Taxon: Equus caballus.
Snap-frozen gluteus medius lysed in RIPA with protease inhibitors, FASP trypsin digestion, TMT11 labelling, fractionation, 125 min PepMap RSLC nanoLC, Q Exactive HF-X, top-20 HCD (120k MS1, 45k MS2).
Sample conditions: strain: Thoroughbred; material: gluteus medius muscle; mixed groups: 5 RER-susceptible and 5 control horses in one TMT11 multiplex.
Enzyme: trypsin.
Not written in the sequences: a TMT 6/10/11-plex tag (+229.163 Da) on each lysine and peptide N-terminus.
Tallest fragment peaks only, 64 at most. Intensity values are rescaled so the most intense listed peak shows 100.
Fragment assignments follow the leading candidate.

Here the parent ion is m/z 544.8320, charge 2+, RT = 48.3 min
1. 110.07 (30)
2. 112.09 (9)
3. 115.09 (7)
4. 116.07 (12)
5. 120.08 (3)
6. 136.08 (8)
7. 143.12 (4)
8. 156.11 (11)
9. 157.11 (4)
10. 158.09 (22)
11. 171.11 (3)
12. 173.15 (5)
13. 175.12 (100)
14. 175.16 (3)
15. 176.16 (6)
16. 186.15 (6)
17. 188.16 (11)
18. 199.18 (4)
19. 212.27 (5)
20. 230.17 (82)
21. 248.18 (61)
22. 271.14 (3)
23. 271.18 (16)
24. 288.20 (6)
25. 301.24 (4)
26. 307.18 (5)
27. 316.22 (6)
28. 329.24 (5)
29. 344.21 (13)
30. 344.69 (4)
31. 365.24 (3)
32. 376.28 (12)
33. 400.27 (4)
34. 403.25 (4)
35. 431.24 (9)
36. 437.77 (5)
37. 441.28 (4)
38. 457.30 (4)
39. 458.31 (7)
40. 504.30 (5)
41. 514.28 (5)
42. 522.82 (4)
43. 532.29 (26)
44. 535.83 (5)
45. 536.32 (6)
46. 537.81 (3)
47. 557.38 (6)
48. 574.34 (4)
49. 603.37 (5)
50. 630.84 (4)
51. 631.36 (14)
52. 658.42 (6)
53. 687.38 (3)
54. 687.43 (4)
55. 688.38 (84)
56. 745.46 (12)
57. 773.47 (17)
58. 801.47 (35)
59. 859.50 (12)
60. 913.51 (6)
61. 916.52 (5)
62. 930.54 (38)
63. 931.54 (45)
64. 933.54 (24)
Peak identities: 175.12 y1 +R, 288.20 y2 +I, 458.31 y4 +GL, 557.38 y5 +V, 658.42 y6 +T, 745.46 y7 +S, 344.21 b1 +N, 431.24 b2 +S, 532.29 b3 +T, 631.36 b4 +V, 688.38 b5 +G, 801.47 b6 +L, 157.11 y1-H2O, 158.09 y1-NH3, 271.18 y2-NH3, 441.28 y4-NH3, 514.28 b3-H2O, 316.22 a1, 403.25 a2, 504.30 a3, 603.37 a4, 773.47 a6, 535.83 prec-H2O^2+, 536.32 prec-NH3^2+, 143.12 internal GL-CO, 171.11 internal GL, 112.09 imm(R-NH3), 230.17 intact tag
Proposed peptide: NSTVGLIR - very high, 99%
Modified residues: only the fixed ones
Backbone bonds with an ion: 7 of 7
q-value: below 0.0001
Organism: Equus caballus
Neutral mass: 1087.649 Da
Residues the ladder does not order: none